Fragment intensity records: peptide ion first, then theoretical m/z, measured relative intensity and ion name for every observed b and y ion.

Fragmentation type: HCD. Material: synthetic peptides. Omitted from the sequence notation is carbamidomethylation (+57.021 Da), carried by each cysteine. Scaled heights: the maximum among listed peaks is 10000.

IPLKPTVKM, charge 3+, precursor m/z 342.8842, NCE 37
150.058 → 2837 = y1
211.144 → 4290 = b2
278.153 → 10000 = y2
288.165 → 473 = y5++
324.228 → 305 = b3
352.212 → 272 = y6++
377.222 → 2057 = y3
478.269 → 1443 = y4
575.322 → 7349 = y5
703.417 → 2004 = y6
816.501 → 668 = y7

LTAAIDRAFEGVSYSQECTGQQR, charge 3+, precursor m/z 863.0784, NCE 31
175.119 → 3767 = y1
215.139 → 3848 = b2
286.176 → 784 = b3
303.178 → 3713 = y2
357.213 → 1539 = b4
375.172 → 937 = y6++
431.236 → 1193 = y3
488.258 → 5820 = y4
573.301 → 1560 = b11++
589.305 → 4514 = y5
666.351 → 1388 = b13++
749.336 → 9722 = y6
750.331 → 2656 = y13++
812.462 → 1185 = b8
878.378 → 10000 = y7
959.531 → 2888 = b9
1006.437 → 5854 = y8
1059.469 → 1552 = y18++
1088.573 → 3940 = b10
1093.469 → 8252 = y9
1145.595 → 5757 = b11
1151.530 → 1576 = y20++
1187.048 → 2563 = y21++
1237.572 → 1726 = y22++
1244.663 → 4722 = b12
1256.532 → 2888 = y10
1331.695 → 3369 = b13
1343.564 → 4077 = y11
1494.759 → 1543 = b14

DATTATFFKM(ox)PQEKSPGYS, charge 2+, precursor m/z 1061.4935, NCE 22
288.119 → 242 = b3
423.187 → 10000 = y4
460.204 → 777 = b5
510.219 → 4485 = y5
561.251 → 998 = b6
638.314 → 1610 = y6
708.320 → 714 = b7
767.357 → 710 = y7
781.371 → 464 = y13++
806.887 → 750 = b14++
831.895 → 797 = y14++
850.403 → 7739 = b15++
855.388 → 1337 = b8
867.414 → 715 = y15++
895.416 → 344 = y8
898.930 → 795 = b16++
917.938 → 932 = y16++
927.441 → 551 = b17++
968.461 → 797 = y17++
983.483 → 762 = b9
992.468 → 4182 = y9
1003.980 → 2192 = y18++
1008.972 → 7173 = b18++
1130.519 → 3235 = b10
1139.504 → 1599 = y10
1267.599 → 974 = y11
1414.667 → 694 = y12

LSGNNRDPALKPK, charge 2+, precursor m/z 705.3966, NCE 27
147.113 → 571 = y1
244.166 → 9917 = y2
372.261 → 1118 = y3
463.228 → 583 = b9++
519.770 → 398 = b10++
583.817 → 1197 = b11++
605.339 → 390 = y11++
632.344 → 1088 = b12++
653.434 → 5728 = y6
757.359 → 7734 = b7
925.449 → 1105 = b9
1038.533 → 5186 = b10
1166.628 → 10000 = b11

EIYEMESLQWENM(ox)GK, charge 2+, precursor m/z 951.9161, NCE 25
147.113 → 666 = y1
204.134 → 1899 = y2
243.134 → 3481 = b2
351.170 → 1696 = y3
406.197 → 2040 = b3
465.213 → 4617 = y4
535.240 → 3875 = b4
594.255 → 4509 = y5
666.280 → 1830 = b5
684.800 → 680 = y11++
749.321 → 346 = y12++
780.334 → 10000 = y6
795.323 → 2036 = b6
830.853 → 2502 = y13++
882.355 → 1510 = b7
908.393 → 7109 = y7
995.439 → 1119 = b8
1021.477 → 3403 = y8
1108.509 → 8657 = y9
1123.498 → 1179 = b9
1237.552 → 8237 = y10
1309.577 → 659 = b10
1368.592 → 6548 = y11
1497.635 → 2311 = y12
1660.698 → 1859 = y13

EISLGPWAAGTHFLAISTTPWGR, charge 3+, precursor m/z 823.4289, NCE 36
175.119 → 5728 = y1
243.134 → 6016 = b2
258.140 → 1630 = y4++
515.273 → 5649 = y4
616.320 → 1273 = y5
693.370 → 1605 = y12++
717.368 → 2256 = y6
804.400 → 10000 = y7
807.923 → 1532 = y15++
843.442 → 1908 = y16++
917.484 → 6670 = y8
985.008 → 1829 = y18++
988.521 → 7261 = y9
1013.518 → 2438 = y19++
1101.605 → 7231 = y10
1248.674 → 6333 = y11
1385.732 → 4819 = y12
1543.802 → 2462 = y14
1614.839 → 2493 = y15

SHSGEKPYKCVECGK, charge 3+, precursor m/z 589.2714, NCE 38
147.113 → 2123 = y1
204.134 → 2294 = y2
225.098 → 10000 = b2
312.130 → 977 = b3
364.165 → 4612 = y3
493.208 → 1550 = y4
498.194 → 780 = b5
570.762 → 636 = y9++
592.276 → 1139 = y5
626.289 → 585 = b6
634.810 → 956 = y10++
752.307 → 3108 = y6
771.358 → 1776 = y13++
880.402 → 1339 = y7
1140.518 → 2207 = y9

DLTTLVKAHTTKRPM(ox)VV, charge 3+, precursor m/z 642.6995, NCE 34
118.086 → 1691 = y1
229.118 → 10000 = b2
330.166 → 1865 = b3
461.243 → 1213 = y4
474.271 → 1007 = y8++
490.282 → 370 = b9++
542.800 → 1542 = y9++
544.298 → 991 = b5
578.319 → 1613 = y10++
617.344 → 982 = y5
691.900 → 4126 = y12++
745.439 → 1098 = y6
748.443 → 2937 = y13++
798.966 → 4011 = y14++
842.498 → 699 = b8
846.487 → 1104 = y7
849.490 → 5933 = y15++
855.472 → 538 = b15++
947.534 → 1819 = y8
1084.593 → 1423 = y9
1155.630 → 997 = y10
1283.725 → 305 = y11

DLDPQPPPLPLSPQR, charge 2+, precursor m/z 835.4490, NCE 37
175.119 → 397 = y1
229.118 → 720 = b2
344.145 → 646 = b3
400.230 → 720 = y3
405.745 → 50 = y7++
441.198 → 421 = b4
454.272 → 361 = y8++
487.262 → 485 = y4
502.798 → 6846 = y9++
551.324 → 3042 = y10++
569.257 → 247 = b5
600.346 → 122 = y5
666.309 → 66 = b6
697.399 → 3994 = y6
810.483 → 458 = y7
907.536 → 3604 = y8
1004.589 → 3538 = y9
1101.641 → 10000 = y10
1229.700 → 237 = y11
1326.753 → 480 = y12